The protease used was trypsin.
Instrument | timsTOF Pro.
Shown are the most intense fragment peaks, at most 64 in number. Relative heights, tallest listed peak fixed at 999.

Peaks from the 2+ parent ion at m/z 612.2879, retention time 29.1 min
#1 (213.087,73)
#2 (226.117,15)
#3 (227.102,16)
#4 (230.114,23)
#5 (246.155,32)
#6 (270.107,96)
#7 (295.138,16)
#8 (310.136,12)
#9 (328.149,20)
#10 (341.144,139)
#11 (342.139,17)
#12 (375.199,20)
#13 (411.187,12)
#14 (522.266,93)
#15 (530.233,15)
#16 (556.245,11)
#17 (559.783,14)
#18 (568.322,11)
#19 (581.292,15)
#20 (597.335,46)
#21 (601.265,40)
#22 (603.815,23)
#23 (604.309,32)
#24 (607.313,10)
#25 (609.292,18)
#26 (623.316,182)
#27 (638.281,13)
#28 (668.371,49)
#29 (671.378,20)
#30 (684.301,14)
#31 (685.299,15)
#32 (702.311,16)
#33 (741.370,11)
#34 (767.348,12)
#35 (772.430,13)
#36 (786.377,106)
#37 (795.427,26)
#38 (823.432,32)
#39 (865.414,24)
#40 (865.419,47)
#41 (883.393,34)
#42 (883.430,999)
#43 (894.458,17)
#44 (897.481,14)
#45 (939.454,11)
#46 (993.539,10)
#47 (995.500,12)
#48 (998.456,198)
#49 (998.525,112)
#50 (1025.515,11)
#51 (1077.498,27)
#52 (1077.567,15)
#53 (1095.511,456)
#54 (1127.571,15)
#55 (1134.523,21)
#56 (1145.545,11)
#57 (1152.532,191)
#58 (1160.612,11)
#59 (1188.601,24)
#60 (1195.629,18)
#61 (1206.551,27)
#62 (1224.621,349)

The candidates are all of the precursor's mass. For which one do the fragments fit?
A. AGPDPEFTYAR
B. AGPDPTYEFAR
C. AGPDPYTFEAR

C
Matches (b and y ions) = 8 for A, 10 for B and 13 for C.

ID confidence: 99%
Ion assignments:
mz,ion
213.087,internal-PD
226.117,b3
246.155,y2
270.107,internal-GPD
341.144,b4
375.199,y3
522.266,y4
601.265,b6
623.316,y5
638.281,internal-PYTFE
684.301,b7-H2O
702.311,b7
786.377,y6
865.419,y7-H2O
883.430,y7
998.456,y8
1077.498,y9-H2O
1095.511,y9
1134.523,y10-H2O
1152.532,y10